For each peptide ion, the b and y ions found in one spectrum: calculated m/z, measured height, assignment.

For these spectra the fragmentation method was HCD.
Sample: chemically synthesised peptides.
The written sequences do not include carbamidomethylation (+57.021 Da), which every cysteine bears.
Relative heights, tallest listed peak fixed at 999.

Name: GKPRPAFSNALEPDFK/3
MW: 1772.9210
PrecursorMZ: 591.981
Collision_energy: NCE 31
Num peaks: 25
147.113 70 y1
186.124 300 b2
294.181 390 y2
377.722 20 b7++
409.208 30 y3
439.278 40 b4
478.259 110 b9++
506.261 480 y4
513.778 220 b10++
570.320 80 b11++
607.367 30 b6
634.841 60 b12++
635.304 160 y5
668.333 10 y12++
740.881 20 b14++
746.383 30 y13++
748.388 270 y6
754.436 70 b7
794.910 999 y14++
819.425 100 y7
933.468 40 y8
955.511 60 b9
1020.500 30 y9
1026.548 50 b10
1335.658 10 y12

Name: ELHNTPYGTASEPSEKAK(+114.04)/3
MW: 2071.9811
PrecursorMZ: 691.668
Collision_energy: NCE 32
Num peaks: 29
131.081 20 y1++
261.156 50 y1
332.193 60 y2
346.672 20 b6++
380.193 80 b3
387.211 390 y6++
428.203 20 b7++
456.714 30 b8++
460.288 130 y3
494.236 70 b4
495.249 50 y8++
507.238 70 b9++
542.757 30 b10++
586.273 10 b11++
589.330 80 y4
595.283 210 b5
676.362 180 y5
692.336 20 b6
773.415 999 y6
855.400 100 b7
902.458 60 y7
912.421 100 b8
989.490 130 y8
1013.469 60 b9
1060.527 30 y9
1084.506 50 b10
1171.538 30 b11
1218.596 10 y11
1300.580 50 b12

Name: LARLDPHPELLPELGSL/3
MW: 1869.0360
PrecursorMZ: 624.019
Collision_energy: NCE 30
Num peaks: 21
110.071 20 Imm-H
132.102 210 y1
219.134 290 y2
276.155 80 y3
389.239 40 y4
515.277 40 b9++
569.341 839 b5
571.819 310 b10++
615.335 50 y6
628.362 659 b11++
651.359 20 y12++
676.888 20 b12++
728.419 20 y7
741.409 999 b13++
797.951 130 b14++
803.452 180 b7
826.462 250 b15++
869.978 70 b16++
1029.548 30 b9
1142.632 40 b10
1255.716 160 b11